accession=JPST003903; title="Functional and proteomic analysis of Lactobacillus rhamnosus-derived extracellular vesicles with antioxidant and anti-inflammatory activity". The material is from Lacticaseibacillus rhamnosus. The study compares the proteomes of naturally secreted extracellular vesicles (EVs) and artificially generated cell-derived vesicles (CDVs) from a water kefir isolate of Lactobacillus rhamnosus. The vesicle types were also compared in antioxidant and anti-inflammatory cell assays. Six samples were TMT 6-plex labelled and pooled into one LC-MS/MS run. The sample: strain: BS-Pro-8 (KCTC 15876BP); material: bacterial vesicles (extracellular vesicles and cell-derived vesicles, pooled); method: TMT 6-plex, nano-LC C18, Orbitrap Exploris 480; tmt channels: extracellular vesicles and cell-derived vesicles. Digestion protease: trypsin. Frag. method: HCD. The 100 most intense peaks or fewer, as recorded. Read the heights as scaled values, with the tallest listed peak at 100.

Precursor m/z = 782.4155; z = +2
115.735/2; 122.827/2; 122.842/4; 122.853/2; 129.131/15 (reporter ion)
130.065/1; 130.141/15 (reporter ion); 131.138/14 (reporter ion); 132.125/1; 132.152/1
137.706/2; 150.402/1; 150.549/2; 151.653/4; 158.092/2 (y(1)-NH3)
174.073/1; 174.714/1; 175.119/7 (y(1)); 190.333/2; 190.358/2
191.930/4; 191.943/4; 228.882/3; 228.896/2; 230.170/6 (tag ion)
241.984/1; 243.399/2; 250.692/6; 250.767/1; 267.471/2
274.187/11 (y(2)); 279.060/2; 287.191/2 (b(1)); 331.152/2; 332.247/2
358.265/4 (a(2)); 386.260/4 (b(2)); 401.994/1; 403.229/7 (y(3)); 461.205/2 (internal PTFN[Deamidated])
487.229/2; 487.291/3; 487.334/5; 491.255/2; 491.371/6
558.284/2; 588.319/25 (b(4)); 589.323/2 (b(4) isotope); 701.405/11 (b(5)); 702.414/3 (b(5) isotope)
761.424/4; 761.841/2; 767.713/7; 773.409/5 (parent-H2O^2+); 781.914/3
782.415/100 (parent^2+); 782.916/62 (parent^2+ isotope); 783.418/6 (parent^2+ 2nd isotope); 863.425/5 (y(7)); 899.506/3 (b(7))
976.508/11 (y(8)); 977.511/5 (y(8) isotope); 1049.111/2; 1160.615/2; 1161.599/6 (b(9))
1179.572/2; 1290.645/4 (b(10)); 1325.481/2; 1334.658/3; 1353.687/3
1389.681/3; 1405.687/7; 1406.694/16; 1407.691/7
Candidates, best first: {"[TMT6plex]-GVSDIPTFN[Deamidated]EVR": "high"}
Modifications: a TMT 6/10/11-plex tag on the N-terminus and deamidation on N9; Molecular formula: C66[13C]4H111N16[15N]O23; Calculated monoisotopic mass: 1562.8143 Da; Precursor mass error: +1.4 ppm; Intensity explained: 70%